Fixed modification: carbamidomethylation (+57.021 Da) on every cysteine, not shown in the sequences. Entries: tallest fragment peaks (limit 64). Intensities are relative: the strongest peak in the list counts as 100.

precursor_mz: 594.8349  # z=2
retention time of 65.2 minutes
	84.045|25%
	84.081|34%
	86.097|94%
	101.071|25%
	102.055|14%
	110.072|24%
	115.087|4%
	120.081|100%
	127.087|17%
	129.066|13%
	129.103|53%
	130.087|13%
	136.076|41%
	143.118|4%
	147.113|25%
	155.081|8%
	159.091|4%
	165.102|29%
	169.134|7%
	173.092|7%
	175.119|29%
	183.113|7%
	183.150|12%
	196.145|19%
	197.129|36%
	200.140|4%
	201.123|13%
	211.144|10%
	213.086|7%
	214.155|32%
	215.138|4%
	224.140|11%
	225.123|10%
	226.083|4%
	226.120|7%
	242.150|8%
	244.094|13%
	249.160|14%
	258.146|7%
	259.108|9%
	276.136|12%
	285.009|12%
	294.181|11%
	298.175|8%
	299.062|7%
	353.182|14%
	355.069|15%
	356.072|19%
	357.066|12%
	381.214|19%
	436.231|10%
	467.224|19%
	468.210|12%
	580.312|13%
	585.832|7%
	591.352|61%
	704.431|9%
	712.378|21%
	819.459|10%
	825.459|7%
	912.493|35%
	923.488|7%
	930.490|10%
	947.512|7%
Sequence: QIQDIPLSFK
How sure: 99%
PTMs: none | Formula: C55H89N13O16 | Monoisotopic mass: 1187.6550 Da | Precursor mass error: +0.2 ppm | Bond coverage: 7 of 9 | Protein: NTR domain-containing protein (DPMN_172131, A0A9D4E2J1) | Observed mass: 1187.655 Da
Annotation:
147.113  y1
294.181  y2
381.214  y3
591.352  y5
704.431  y6
819.459  y7
947.512  y8
242.150  b2
129.103  y1-H2O
130.087  y1-NH3
930.490  y8-NH3
224.140  b2-H2O
225.123  b2-NH3
353.182  b3-NH3
467.224  b4-H2O
468.210  b4-NH3
580.312  b5-H2O
101.071  a1
214.155  a2
585.832  precursor-H2O(2+)
183.113  LS-H2O internal
183.150  IP-CO internal
201.123  LS internal
211.144  IP internal
244.094  QD internal
298.175  PLS internal
84.045  imm(Q-NH3)
84.081  imm(K-NH3)
86.097  imm(L/I)
120.081  imm(F)

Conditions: Taxon: Dreissena polymorpha. Proteolysis was carried out with trypsin. Data were collected on Q Exactive.